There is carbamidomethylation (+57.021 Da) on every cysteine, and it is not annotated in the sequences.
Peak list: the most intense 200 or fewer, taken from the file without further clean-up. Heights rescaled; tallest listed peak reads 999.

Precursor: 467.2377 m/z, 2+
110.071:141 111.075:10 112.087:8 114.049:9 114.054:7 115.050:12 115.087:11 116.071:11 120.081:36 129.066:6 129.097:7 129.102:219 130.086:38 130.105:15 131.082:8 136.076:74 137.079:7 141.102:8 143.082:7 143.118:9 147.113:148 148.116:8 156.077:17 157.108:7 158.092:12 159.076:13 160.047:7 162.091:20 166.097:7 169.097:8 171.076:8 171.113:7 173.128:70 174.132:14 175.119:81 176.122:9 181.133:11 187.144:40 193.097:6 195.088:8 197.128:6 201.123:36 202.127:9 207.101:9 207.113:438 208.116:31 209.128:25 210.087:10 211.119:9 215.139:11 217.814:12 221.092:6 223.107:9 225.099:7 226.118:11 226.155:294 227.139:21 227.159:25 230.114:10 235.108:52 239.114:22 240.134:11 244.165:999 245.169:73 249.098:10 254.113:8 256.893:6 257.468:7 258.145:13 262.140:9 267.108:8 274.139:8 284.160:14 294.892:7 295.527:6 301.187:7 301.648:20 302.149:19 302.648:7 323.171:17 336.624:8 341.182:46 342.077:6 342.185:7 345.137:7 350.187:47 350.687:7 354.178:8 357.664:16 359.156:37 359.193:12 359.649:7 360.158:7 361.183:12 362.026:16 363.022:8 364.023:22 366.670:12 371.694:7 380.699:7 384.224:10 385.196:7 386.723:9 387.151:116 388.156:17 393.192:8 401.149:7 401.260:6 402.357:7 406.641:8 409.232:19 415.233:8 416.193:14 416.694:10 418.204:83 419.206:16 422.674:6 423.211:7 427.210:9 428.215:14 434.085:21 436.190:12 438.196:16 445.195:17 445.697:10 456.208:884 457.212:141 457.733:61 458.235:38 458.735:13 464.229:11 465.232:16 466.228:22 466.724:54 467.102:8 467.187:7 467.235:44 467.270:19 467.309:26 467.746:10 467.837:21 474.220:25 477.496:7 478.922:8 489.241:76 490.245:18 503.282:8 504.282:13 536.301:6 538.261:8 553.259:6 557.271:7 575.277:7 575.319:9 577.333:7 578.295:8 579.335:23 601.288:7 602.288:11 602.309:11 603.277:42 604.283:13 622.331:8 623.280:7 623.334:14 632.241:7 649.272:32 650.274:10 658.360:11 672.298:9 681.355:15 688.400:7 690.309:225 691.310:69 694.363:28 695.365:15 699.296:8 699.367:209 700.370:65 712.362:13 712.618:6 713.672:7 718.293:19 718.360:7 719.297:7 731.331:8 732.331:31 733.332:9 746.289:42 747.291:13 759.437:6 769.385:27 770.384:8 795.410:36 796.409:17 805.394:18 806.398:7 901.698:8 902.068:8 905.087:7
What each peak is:
immonium F: 120.081
y1-H2O+: 129.102
y1-NH3+: 130.086
y1-H2O+ isotope: 130.105
y1+: 147.113
y1+ isotope: 148.116
a2+: 207.113
a2+ isotope: 208.116
y2-H2O+: 226.155
y2-NH3+: 227.139
y2-H2O+ isotope: 227.159
b2+: 235.108
y2+: 244.165
y2+ isotope: 245.169
y3-H2O+: 341.182
y3-H2O+ isotope: 342.185
y6++: 350.187
y6++ isotope: 350.687
internal KDD: 359.156
y3+: 359.193
internal KDD isotope: 360.158
y4-H2O+: 456.208
y4-H2O+ isotope: 457.212
p++: 467.235
y4+: 474.220
internal PKDDP: 553.259
b5-H2O+: 557.271
b5+: 575.277
y5+: 602.309
b6-H2O+: 672.298
y6-H2O+: 681.355
b6+: 690.309
b6+ isotope: 691.310
y6+: 699.367
y6+ isotope: 700.370
Possible sequences:
1) SFPKDDPK (confidence 0.99)
Modifications: none; Chemical formula: C42H64N10O14; Share of listed intensity explained: 62%; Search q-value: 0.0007; Protein match: 60s ribosomal protein l3 (A0A0F7SSD0); Location: 31-38; Taxon: Phaffia rhodozyma

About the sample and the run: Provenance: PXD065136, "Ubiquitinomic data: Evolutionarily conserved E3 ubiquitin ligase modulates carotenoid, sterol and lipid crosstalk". The analysed material came from Phaffia rhodozyma. Sample conditions: strain: CBS 6938; genotype: wild type; material: cells; time: 12 h culture; extract: K-ε-GG ubiquitin remnant peptide enrichment. Digested with trypsin. Peptides were fragmented with HCD and the spectra were recorded on Q Exactive HF-X.